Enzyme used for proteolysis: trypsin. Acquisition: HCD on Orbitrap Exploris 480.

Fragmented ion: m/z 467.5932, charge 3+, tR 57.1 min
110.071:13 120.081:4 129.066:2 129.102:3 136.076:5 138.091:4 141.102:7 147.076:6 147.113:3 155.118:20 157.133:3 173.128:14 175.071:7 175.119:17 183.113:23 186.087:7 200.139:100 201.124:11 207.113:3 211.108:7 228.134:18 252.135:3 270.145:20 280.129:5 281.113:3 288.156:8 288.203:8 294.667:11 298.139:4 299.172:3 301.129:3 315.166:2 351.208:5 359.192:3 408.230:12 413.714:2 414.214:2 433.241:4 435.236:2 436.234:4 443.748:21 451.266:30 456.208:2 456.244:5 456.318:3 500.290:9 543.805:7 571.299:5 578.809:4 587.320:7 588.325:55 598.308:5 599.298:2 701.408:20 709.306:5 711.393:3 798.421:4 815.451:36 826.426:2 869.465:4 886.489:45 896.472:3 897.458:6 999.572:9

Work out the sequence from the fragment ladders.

The precursor at m/z 467.5932, charge 3+, has a neutral mass of 1399.758 Da.

y series | from C-terminus | start H2O + H+ (19.018):
y1 175.119: +156.101 = R
y2 288.203: +113.084 = L/I
y3 451.266: +163.063 = Y
y4 588.325: +137.059 = H
y5 701.408: +113.083 = L/I
y6 815.451: +114.043 = N
y7 886.489: +71.038 = A
y8 999.572: +113.083 = L/I
Interval from the last y ion to the full peptide (MH+): 401.19 = a gap that this step does not resolve

From a start of one proton (1.007), the b ions read from the N-terminal end:
b2 228.134: +227.127 = a gap that could be A + R, or L/I + N, or Q + V
b3 315.166: +87.032 = S

The complement of y 999.572 lies 87.03 from b 315.166: S

Result: [227.127]SSLANLHYLR, incomplete where a mass is shown. I and L are not distinguished.

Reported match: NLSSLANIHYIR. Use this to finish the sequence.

227.127 Da is NL, whose residues add up to 227.127.
Whole peptide: calculated 1399.757 Da, measured 1399.758.

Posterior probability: 99%
Fragment annotation: immonium H 110.071, immonium Y 136.076, internal-SS-CO 147.076, internal-LS-CO 173.128, internal-SS 175.071, y1+ 175.119, internal-LS-H2O 183.113, internal-AN 186.087, a2+ 200.139, internal-LS 201.124, b2-NH3+ 211.108, b2+ 228.134, internal-LSS-H2O 270.145, internal-LSS 288.156, y2+ 288.203, y4++ 294.667, b3-NH3+ 298.139, internal-LAN 299.172, internal-HY 301.129, b3+ 315.166, y5++ 351.208, internal-SSLA 359.192, y6++ 408.230, internal-IHY 414.214, y7-NH3++ 435.236, y7++ 443.748, y3+ 451.266, y8++ 500.290, y9++ 543.805, y4-NH3+ 571.299, y10-NH3++ 578.809, y10++ 587.320, y4+ 588.325, y5+ 701.408, y6-NH3+ 798.421, y6+ 815.451, y7-NH3+ 869.465, y7+ 886.489, y8+ 999.572